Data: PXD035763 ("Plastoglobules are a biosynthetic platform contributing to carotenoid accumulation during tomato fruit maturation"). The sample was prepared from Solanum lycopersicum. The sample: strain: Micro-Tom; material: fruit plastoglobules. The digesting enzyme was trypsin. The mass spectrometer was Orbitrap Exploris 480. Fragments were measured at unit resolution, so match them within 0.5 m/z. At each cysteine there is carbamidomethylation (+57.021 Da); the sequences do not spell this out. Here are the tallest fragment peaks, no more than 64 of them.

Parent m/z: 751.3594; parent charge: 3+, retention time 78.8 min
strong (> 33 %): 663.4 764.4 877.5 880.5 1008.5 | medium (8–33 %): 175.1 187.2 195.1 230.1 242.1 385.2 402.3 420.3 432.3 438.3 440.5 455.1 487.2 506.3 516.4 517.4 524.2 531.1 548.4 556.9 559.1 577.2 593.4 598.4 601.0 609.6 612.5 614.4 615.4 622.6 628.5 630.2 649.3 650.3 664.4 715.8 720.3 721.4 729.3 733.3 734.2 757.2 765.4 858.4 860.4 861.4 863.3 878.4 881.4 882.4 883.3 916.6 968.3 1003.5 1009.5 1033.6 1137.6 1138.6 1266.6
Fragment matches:
- y1, 175.1
- b2, 230.1
- y3-NH3, 385.2
- y3, 402.3
- b4, 487.2
- y4, 516.4
- y5, 663.4
- y5 13C, 664.4
- b6, 729.3
- y6, 764.4
- y6 13C, 765.4
- b7, 858.4
- y7, 877.5
- y7 13C, 878.4
- y8, 1008.5
- y8 13C, 1009.5
- y9, 1137.6
- y9 13C, 1138.6
- y10, 1266.6
Putative IDs:
1. TQQEKNEQEEMLTFNNIR (prob. 99%)
Theoretical neutral mass: 2251.0539 Da
Error: +1.1 ppm
Source protein: Polyphenol oxidase B, chloroplastic (Q08304)
Order not shown by the fragments: T1-Q2, Q3-E4, K5-N6, N16-I17